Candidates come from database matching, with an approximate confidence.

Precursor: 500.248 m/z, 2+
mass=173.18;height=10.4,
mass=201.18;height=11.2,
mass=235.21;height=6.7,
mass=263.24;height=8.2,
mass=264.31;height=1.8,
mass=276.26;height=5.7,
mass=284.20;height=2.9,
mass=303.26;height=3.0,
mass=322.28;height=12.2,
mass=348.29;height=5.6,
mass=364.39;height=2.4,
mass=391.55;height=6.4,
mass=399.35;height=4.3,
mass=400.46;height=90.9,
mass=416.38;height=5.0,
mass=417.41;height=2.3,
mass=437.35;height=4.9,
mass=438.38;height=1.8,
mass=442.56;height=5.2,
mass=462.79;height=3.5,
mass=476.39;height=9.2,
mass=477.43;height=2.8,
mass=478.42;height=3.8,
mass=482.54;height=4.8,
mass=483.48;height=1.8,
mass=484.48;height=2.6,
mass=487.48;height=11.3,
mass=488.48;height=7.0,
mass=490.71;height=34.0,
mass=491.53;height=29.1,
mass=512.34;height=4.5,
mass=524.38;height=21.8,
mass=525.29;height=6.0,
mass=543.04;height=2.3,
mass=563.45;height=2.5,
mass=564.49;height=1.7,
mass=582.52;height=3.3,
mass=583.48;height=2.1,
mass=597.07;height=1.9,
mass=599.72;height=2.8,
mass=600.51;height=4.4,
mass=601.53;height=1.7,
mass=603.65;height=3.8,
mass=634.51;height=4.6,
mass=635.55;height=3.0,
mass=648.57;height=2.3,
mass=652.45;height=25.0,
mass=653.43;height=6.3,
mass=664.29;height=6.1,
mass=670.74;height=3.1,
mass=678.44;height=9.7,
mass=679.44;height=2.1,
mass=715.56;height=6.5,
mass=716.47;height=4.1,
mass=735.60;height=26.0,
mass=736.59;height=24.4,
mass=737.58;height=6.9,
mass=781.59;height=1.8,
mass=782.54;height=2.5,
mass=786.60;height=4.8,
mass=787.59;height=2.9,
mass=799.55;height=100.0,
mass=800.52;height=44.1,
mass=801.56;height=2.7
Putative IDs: {"SIFQSDFR": 0.99}
PTMs: none; Chemical formula: C45H66N12O14; Calculated monoisotopic mass: 998.4821 Da; Matched intensity: 58%; Cleavages seen: 5 of 7
Fragment matches: 173.18 a2, 201.18 b2, 322.28 y2, 348.29 b3, 400.46 y6^2, 437.35 y3, 438.38 y3 isotope, 476.39 b4, 477.43 b4 isotope, 524.38 y4, 525.29 y4 isotope, 563.45 b5, 634.51 y5-H2O, 652.45 y5, 653.43 y5 isotope, 678.44 b6, 679.44 b6 isotope, 782.54 y6-NH3, 799.55 y6, 800.52 y6 isotope

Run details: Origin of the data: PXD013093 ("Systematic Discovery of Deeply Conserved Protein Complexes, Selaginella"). The sample originates from Selaginella moellendorffii. Co-fractionation mass spectrometry of a native protein extract from the spike moss Selaginella moellendorffii to discover conserved protein complexes. One extract from green tissue was separated by size exclusion chromatography and by a triple-column ion exchange series, and each fraction was analysed by LC-MS/MS. Sample conditions: run type: fraction series; material: green tissue; extract: native protein extract, size exclusion chromatography; fraction: SEC fraction 26. Protease used: trypsin. Spectra were acquired on Orbitrap Fusion Lumos. Fragment tolerance: 0.5 m/z.